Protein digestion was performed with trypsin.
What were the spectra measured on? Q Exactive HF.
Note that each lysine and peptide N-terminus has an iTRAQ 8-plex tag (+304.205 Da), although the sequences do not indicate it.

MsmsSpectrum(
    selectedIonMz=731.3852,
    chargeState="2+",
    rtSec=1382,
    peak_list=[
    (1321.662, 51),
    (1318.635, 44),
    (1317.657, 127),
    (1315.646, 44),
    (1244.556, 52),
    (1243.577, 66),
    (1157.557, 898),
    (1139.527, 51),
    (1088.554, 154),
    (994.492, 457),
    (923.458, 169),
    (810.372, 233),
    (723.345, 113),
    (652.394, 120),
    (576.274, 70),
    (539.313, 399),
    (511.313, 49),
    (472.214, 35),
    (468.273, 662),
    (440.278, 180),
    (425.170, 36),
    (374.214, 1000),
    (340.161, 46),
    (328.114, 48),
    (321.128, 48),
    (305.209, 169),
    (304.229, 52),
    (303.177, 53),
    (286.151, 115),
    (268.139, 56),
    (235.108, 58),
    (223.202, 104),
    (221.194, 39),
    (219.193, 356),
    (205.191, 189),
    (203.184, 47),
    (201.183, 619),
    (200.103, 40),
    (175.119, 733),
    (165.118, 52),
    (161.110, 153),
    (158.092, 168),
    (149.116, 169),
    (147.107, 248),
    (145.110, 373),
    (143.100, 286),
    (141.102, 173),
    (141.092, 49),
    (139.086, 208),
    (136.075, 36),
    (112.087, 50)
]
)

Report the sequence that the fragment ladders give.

The precursor sits at m/z 731.3852 with charge 2+, so the neutral mass is 1460.756 Da.

The y ions, taken from the C-terminus, build up from water plus a proton (19.018):
y1 175.119: +156.101 = R
y2 303.177: +128.058 = Q
y3 374.214: +71.037 = A
y5 576.274: +202.060 = a gap that fits A + M, or C + V, or D + S (order open)
y6 723.345: +147.071 = F
y7 810.372: +87.027 = S
y8 923.458: +113.086 = L/I
y9 994.492: +71.034 = A
Mass difference, last y ion to MH+: 467.27 = Y with the terminal +304.21

b series from the N-terminal end, starting value H+ (1.007):
b1 468.273: +467.266 = Y with the terminal +304.21
b2 539.313: +71.040 = A
b3 652.394: +113.081 = L/I
b ion 1088.554: +436.160 = an open gap
Remainder from the last b ion to MH+ minus water: 355.20 = an open gap

Result: YALSF<202.060>AQR, incomplete where a mass is shown. Leu and Ile weigh the same, so both are written L.

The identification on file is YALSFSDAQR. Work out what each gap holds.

The gap of 202.060 is SD, calculated 202.059.
Whole peptide: calculated 1460.757 Da, measured 1460.756.

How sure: very high
What each peak is:
y1+	175.119
y2+	303.177
y3+	374.214
y5+	576.274
y6+	723.345
y7+	810.372
y8+	923.458
y9+	994.492
b1+	468.273
b2+	539.313
b3+	652.394
b7+	1088.554
y1-NH3+	158.092
y2-NH3+	286.151
y4-NH3+	472.214
a1+	440.278
a2+	511.313
internal AQ	200.103
internal SF	235.108
imm R-NH3	112.087
imm Y	136.075
cleaved tag	305.209